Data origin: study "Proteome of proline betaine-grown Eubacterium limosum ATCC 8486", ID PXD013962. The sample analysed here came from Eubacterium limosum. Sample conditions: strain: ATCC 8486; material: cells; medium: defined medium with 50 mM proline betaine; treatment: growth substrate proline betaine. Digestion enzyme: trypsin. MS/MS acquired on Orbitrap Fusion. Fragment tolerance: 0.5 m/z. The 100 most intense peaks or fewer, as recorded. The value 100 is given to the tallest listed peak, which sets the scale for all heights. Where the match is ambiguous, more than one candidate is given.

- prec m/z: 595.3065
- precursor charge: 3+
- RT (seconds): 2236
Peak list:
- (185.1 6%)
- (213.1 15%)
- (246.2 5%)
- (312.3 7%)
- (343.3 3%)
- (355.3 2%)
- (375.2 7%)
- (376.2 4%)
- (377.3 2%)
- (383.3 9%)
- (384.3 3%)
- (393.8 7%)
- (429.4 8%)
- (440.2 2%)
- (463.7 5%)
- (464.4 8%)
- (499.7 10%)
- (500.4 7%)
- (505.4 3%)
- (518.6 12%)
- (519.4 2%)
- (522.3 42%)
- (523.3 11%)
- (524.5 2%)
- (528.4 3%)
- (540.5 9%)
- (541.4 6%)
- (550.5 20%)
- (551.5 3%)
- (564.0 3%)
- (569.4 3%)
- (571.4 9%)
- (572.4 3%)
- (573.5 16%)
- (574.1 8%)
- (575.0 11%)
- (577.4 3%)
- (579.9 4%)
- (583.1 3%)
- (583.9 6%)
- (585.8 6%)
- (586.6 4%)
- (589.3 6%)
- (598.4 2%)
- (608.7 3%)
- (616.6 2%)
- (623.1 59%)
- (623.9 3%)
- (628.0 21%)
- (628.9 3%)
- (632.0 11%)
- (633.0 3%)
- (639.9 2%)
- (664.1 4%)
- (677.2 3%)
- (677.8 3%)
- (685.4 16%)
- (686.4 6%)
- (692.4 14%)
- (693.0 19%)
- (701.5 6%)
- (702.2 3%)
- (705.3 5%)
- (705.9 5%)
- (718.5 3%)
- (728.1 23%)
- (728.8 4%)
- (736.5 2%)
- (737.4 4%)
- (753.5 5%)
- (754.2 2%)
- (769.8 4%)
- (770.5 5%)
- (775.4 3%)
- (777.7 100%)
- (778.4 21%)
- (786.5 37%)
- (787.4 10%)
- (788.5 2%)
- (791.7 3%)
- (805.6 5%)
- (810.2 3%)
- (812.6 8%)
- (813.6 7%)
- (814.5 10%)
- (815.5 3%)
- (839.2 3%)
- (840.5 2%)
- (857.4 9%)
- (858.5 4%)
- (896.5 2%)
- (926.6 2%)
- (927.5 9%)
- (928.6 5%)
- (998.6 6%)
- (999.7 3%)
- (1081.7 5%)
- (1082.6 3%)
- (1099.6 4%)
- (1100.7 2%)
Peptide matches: {"LVVAGMGDALATYFEAR": "high, 99%"}
Mods: none | Theoretical neutral mass: 1782.8975 Da | Precursor mass error: +0.1 ppm | Share of listed intensity explained: 57% | Bonds covered: 11 of 16 | Observed mass: 1782.898 Da
Assignments: b2 at 213.1, y2 at 246.2, b3 at 312.3, y3 at 375.2, b4 at 383.3, b4 M+1 at 384.3, b10²⁺ at 464.4, b11²⁺ at 499.7, y4 at 522.3, y4 M+1 at 523.3, b12²⁺ at 550.5, b6 at 571.4, b6 M+1 at 572.4, b13-H2O²⁺ at 623.1, b13²⁺ at 632.0, y5 at 685.4, y5 M+1 at 686.4, y13-H2O²⁺ at 692.4, y14-H2O²⁺ at 728.1, y15-H2O²⁺ at 777.7, y15²⁺ or y6 at 786.5, b9 at 814.5, b9 M+1 at 815.5, y7 at 857.4, y7 M+1 at 858.5, b10 at 927.5, b10 M+1 at 928.6, b11 at 998.6, b11 M+1 at 999.7, b12 at 1099.6, b12 M+1 at 1100.7